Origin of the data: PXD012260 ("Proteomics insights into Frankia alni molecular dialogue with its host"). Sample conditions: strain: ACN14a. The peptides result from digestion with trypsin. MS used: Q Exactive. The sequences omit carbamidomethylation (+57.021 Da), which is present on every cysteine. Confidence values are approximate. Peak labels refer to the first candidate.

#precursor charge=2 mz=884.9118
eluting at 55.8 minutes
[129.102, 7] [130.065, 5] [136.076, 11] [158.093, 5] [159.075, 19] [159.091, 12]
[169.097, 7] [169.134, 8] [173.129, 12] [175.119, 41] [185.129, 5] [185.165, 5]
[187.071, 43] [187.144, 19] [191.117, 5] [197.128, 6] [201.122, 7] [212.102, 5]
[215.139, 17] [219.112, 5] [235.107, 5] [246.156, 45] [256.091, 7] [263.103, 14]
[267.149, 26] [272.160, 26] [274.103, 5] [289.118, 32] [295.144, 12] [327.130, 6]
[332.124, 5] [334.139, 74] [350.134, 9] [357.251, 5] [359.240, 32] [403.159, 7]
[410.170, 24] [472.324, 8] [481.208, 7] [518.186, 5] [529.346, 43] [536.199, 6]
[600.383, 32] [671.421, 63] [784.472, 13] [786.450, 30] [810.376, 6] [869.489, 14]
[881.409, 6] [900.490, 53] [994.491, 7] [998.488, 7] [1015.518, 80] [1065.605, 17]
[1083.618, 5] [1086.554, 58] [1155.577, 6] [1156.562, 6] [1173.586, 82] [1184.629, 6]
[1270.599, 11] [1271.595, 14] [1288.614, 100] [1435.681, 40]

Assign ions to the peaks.
y1 175.119
y2 246.156
y3 359.240
y4 472.324
y5 529.346
y6 600.383
y7 671.421
y8 786.450
y9 900.490
y10 1015.518
y11 1086.554
y12 1173.586
y13 1288.614
y14 1435.681
b2 187.071
b3 334.139
b4 481.208
y1-NH3 158.093
y10-NH3 998.488
y12-H2O 1155.577
y12-NH3 1156.562
y13-H2O 1270.599
y13-NH3 1271.595
a2 159.075
IA internal 185.129
AF-CO internal 191.117
AF internal 219.112
FD-CO internal 235.107
DSA-H2O internal 256.091
FD internal 263.103
FF-CO internal 267.149
DSA internal 274.103
FF internal 295.144
FDS-H2O internal 332.124
FDS internal 350.134
FFD internal 410.170

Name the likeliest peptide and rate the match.
1. DAFFDSADNDAAGLIAR (99%)

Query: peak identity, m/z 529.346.
m/z: 529.346 | Ion: y5 | Description: the last 5 residues (GLIAR), charge 1+

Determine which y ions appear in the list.
y1, y2, y3, y4, y5, y6, y7, y8, y9, y10, y11, y12, y13 and y14.